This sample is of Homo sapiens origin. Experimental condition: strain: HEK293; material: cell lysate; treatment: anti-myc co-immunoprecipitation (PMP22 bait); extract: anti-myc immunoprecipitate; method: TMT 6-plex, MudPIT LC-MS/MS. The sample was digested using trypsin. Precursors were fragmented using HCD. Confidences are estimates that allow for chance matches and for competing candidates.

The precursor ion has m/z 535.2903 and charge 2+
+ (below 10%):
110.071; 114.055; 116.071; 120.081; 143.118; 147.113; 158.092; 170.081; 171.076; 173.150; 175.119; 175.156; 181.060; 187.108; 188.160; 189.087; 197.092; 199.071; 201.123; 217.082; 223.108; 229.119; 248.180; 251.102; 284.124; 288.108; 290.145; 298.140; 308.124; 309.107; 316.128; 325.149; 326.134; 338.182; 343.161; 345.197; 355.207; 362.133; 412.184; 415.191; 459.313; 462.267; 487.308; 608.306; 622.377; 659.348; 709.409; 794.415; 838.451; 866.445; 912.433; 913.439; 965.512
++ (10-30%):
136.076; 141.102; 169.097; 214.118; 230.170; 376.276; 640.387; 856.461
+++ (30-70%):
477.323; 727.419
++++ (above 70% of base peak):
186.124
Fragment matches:
136.076 → immonium Y
186.124 → a2
189.087 → int ES-CO
197.092 → b2-NH3
199.071 → int ES-H2O
201.123 → int VE-CO
214.118 → b2
217.082 → int ES
223.108 → int SY-CO
229.119 → int VE
230.170 → tag ion
251.102 → int SY
325.149 → b3-H2O
326.134 → b3-NH3
343.161 → b3
355.207 → y4-H2O^2
376.276 → y1
412.184 → b4-H2O
459.313 → y2-H2O
477.323 → y2
622.377 → y3-H2O
640.387 → y3
709.409 → y4-H2O
727.419 → y4
838.451 → y5-H2O
856.461 → y5
Top hit: NVESYTK[TMT6plex]
Certainty: 99%
Precursor mass error: +0.6 ppm
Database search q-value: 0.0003
From protein: Dolichyl-diphosphooligosaccharide--protein glycosyltransferase subunit 1 (RPN1, P04843)
Taxon: Homo sapiens
Observed mass: 1068.566 Da
Order not shown by the fragments: N1-V2